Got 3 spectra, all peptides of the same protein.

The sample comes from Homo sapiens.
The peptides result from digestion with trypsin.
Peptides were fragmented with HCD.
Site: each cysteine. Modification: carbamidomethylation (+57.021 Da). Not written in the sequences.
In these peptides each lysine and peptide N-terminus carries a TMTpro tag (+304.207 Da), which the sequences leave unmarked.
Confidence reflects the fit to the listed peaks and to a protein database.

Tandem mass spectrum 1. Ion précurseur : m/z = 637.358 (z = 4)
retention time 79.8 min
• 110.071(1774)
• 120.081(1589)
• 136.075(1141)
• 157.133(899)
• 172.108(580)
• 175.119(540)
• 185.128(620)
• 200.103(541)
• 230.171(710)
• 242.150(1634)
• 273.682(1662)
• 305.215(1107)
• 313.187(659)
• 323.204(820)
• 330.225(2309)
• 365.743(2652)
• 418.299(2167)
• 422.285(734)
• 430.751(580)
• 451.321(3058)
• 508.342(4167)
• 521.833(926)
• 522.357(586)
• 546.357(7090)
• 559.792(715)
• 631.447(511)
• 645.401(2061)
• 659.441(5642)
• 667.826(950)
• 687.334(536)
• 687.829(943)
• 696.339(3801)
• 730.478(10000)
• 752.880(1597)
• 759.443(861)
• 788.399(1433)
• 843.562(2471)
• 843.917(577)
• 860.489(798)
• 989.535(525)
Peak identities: imm H = 110.071; int(LA-CO) = 157.133; int(QA-CO) = 172.108; int(LA) = 185.128; int(QA) = 200.103; int(QL) = 242.150; tag ion = 305.215; int(QLA) = 313.187; y(3) 2+ = 323.204; b(1) = 418.299; y(5) 2+ = 430.751; y(1) = 451.321; y(2) = 508.342; b(2) = 546.357; y(7) 2+ = 559.792; a(3) = 631.447; y(3) = 645.401; b(3) = 659.441; y(9) 2+ = 667.826; y(10)-H2O 2+ = 687.334; y(10)-NH3 2+ = 687.829; y(10) 2+ = 696.339; b(4) = 730.478; y(11) 2+ = 752.880; y(4) = 759.443; y(12) 2+ = 788.399; b(5) = 843.562; y(13)-NH3 2+ = 843.917; y(5) = 860.489; y(6) = 989.535
Matches:
* LQLALQALGSEEETNHGK	confident, 99%

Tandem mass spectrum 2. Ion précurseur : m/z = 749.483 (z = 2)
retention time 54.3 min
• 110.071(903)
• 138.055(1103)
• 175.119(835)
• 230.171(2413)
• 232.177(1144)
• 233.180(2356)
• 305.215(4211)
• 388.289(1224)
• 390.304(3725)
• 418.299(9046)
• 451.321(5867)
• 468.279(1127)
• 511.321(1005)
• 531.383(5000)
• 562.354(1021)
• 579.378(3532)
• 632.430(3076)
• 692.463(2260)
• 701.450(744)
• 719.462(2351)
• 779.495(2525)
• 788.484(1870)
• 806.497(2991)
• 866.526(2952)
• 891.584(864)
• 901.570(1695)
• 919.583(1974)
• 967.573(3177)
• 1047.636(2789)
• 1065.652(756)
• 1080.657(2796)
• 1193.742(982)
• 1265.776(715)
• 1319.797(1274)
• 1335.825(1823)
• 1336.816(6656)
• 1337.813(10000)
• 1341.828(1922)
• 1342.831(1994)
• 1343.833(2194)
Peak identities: tag ion = 305.215; a(1) = 390.304; b(1) = 418.299; y(1) = 451.321; b(2) = 531.383; y(2)-NH3 = 562.354; y(2) = 579.378; b(3) = 632.430; y(3) = 692.463; b(4)-H2O = 701.450; b(4) = 719.462; y(4) = 779.495; b(5)-H2O = 788.484; b(5) = 806.497; y(5) = 866.526; a(6) = 891.584; b(6)-H2O = 901.570; b(6) = 919.583; y(6) = 967.573; b(7) = 1047.636; y(7) = 1080.657
Matches:
* LLTSSLQK	confident, 99%

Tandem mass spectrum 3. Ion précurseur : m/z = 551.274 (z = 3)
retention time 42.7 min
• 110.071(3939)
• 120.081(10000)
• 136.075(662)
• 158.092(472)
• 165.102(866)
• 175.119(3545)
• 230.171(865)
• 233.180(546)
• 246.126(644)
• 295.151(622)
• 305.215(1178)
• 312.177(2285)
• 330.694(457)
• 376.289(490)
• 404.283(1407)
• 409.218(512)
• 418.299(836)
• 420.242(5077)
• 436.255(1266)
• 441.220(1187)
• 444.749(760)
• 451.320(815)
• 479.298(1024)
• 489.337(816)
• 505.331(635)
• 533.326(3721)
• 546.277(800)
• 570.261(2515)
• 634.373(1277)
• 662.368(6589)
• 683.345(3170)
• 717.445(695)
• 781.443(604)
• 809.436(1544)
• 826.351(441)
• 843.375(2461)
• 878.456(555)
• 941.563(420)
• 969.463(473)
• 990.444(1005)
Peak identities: imm H = 110.071; imm F = 120.081; y(1)-NH3 = 158.092; y(1) = 175.119; y(2)-NH3 = 295.151; tag ion = 305.215; y(2) = 312.177; b(1) = 420.242; y(3) = 441.220; a(2) = 505.331; b(2) = 533.326; y(4) = 570.261; a(3) = 634.373; b(3) = 662.368; y(5) = 683.345; a(4) = 781.443; b(4) = 809.436; y(6)-NH3 = 826.351; y(6) = 843.375; b(5) = 969.463; y(7) = 990.444
Matches:
* DLEFCLEEHR	confident, 99%

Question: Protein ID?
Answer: Liprin-beta-1 (PPFIBP1, Q86W92).

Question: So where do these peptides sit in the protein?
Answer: DLEFCLEEHR (136-145), LLTSSLQK (456-463), LQLALQALGSEEETNHGK (701-718).

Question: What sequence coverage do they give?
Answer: Together they cover 36 out of 1011 residues (4%).